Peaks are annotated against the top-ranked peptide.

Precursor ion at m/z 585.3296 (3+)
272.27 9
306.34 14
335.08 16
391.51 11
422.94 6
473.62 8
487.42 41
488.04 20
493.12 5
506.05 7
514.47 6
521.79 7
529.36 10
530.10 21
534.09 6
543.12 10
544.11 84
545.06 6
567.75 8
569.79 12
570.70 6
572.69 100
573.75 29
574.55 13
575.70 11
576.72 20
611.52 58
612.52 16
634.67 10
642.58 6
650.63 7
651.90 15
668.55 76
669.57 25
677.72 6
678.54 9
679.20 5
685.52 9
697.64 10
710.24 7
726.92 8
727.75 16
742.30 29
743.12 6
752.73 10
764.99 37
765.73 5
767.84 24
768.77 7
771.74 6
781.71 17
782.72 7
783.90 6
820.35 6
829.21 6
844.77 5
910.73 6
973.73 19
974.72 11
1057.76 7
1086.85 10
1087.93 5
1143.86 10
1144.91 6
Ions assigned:
272.27: y2
514.47: y4
611.52: y5
306.34: y5²⁺
668.55: y6
335.08: y6²⁺
391.51: y7²⁺
910.73: y8
1057.76: y9
529.36: y9²⁺
634.67: y11²⁺
752.73: y13²⁺
697.64: b6
844.77: b7
422.94: b7²⁺
973.73: b8
1086.85: b9
544.11: b9²⁺
1143.86: b10
572.69: b10²⁺
677.72: b12²⁺
742.30: b13²⁺
487.42: b4 or b8²⁺
781.71: b14-H2O²⁺ or y7
612.52: y5 iso1
669.57: y6 iso1
974.72: b8 iso1
1087.93: b9 iso1
1144.91: b10 iso1
Candidates, best first:
- LHVHPLFEIGPLEPR: 99%
Modifications: none | Mass error: -0.3 ppm | Matched intensity: 63% | Residues whose order the peaks leave open: L1-H2, V3-H4, P5-L6, P14-R15

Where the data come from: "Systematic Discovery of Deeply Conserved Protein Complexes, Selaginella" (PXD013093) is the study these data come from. Sample organism: Selaginella moellendorffii. Enzymatic digestion was performed using trypsin. Source instrument: Orbitrap Fusion Lumos. Fragments were measured at unit resolution, so match them within 0.5 m/z.